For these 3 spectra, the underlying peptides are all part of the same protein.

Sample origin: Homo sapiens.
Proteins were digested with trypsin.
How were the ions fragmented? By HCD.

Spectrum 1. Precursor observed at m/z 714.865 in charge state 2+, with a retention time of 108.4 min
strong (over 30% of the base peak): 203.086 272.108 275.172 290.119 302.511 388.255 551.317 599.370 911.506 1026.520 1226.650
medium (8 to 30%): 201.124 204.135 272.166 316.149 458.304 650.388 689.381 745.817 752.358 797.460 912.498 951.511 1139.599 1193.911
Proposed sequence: AMSLDGGFVYIAGK, probability 0.99
What each peak is: y10 1026.52, y3 275.17, y12 1226.65, y9 911.51, b2 203.09, b3 290.12, b3-18 272.11, y5 551.32, y4 388.26, y6 650.39, y2 204.14, SL internal 201.12, SLD internal 316.15, y7 797.46, y11 1139.60

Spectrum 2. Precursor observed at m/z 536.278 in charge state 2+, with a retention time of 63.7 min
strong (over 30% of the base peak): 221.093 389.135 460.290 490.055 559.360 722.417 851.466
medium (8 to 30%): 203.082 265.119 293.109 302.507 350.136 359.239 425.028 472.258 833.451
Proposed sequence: GYEYVTAIR, probability 0.99
What each peak is: y6 722.42, y7 851.47, y4 460.29, y5 559.36, b2 221.09, y3 359.24, b2-18 203.08, b3 350.14, y7-18 833.45

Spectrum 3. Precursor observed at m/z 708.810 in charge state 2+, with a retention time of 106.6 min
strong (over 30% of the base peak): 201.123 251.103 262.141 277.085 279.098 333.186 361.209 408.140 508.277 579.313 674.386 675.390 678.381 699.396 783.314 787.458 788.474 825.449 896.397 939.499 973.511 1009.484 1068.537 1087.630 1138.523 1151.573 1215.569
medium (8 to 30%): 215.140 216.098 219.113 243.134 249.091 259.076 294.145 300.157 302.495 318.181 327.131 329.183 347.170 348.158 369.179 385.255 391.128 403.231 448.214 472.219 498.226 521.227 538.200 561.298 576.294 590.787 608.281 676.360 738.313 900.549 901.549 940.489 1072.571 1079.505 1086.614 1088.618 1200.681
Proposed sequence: DYELLC(cys)LDGTR, probability 0.90
What each peak is: a2 251.10, y7 896.40, y6 783.31, b2 279.10, y8 1009.48, b3 408.14, y3 333.19, y9 1138.52, y5 561.30, y4 448.21, b4 521.23

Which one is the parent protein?
Serotransferrin (TF, P02787).

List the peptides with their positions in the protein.
GYEYVTAIR (335-343), AMSLDGGFVYIAGK (407-420), DYELLCLDGTR (577-587).

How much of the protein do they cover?
Sequence coverage is 5% (34 of 698 residues).